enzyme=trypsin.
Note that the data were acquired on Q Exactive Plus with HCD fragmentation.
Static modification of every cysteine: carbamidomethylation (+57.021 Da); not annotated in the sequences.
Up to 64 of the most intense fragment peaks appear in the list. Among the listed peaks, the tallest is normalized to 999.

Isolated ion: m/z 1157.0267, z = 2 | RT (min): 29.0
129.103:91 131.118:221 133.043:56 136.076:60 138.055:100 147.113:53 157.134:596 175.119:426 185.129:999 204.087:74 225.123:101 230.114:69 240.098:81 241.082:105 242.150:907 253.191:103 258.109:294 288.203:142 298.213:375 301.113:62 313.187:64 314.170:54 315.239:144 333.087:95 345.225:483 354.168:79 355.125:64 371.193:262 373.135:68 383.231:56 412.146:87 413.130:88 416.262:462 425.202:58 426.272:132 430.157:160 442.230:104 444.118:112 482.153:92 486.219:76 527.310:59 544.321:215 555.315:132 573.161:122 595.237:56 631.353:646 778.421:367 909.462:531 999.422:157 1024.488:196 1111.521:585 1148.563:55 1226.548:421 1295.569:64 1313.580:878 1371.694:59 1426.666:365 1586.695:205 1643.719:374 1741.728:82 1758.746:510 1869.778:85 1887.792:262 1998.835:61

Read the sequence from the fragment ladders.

Taking the precursor at m/z 1157.0267 with its charge of 2+, we get a neutral mass of 2312.039 Da.

We read the y series from the C-terminus, starting from water plus a proton (19.018):
y1 175.119: +156.101 = R
y2 288.203: +113.084 = L/I
y3 345.225: +57.022 = G
y4 416.262: +71.037 = A
y5 544.321: +128.059 = Q
y6 631.353: +87.032 = S
y7 778.421: +147.068 = F
y8 909.462: +131.041 = M
y9 1024.488: +115.026 = D
y10 1111.521: +87.033 = S
y11 1226.548: +115.027 = D
y12 1313.580: +87.032 = S
y13 1426.666: +113.086 = L/I
y14 1586.695: +160.029 = C(+57.02)
y15 1643.719: +57.024 = G
y16 1758.746: +115.027 = perhaps D
y17 1887.792: +129.046 = E
The gap from the last y ion to the whole peptide (MH+) is 425.25, which corresponds to a stretch that the mass alone does not identify

b ladder (N-terminus first), start = proton (1.007):
b2 185.129: +184.122 = a gap that could be A + L/I
b3 298.213: +113.084 = L/I
b4 426.272: +128.059 = Q
b5 555.315: +129.043 = E

That gives [gap 184.122]LQE[gap 115.027]GCLSDSDMFSQAGLR; these steps do not settle the rest. Leu and Ile weigh the same, so both are written L.

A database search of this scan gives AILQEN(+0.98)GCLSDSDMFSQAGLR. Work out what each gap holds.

Gap 184.122 -> AI (184.121)
Gap 115.027 -> N(+0.98) (115.027)
The whole peptide comes to 2312.041 Da, against 2312.039 measured.

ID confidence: 0.99
Assignments: imm. C(cam) at 133.043 | a2 at 157.134 | y1 at 175.119 | b2 at 185.129 | int(QE-28) at 230.114 | int(QE-18) at 240.098 | int(LQ) at 242.150 | int(QE) at 258.109 | y2 at 288.203 | b3 at 298.213 | int(N(+0.98)GC) at 333.087 | y3 at 345.225 | int(QEN(+0.98)-18) at 355.125 | int(LQE) at 371.193 | int(QEN(+0.98)) at 373.135 | y4 at 416.262 | b4 at 426.272 | int(QEN(+0.98)G) at 430.157 | int(LQEN(+0.98)) at 486.219 | y5 at 544.321 | b5 at 555.315 | y6 at 631.353 | y7 at 778.421 | y8 at 909.462 | y18-18^2 at 999.422 | y9 at 1024.488 | y10 at 1111.521 | y11 at 1226.548 | y12-18 at 1295.569 | y12 at 1313.580 | y13 at 1426.666 | y14 at 1586.695 | y15 at 1643.719 | y16-17 at 1741.728 | y16 at 1758.746 | y17-18 at 1869.778 | y17 at 1887.792 | y18-17 at 1998.835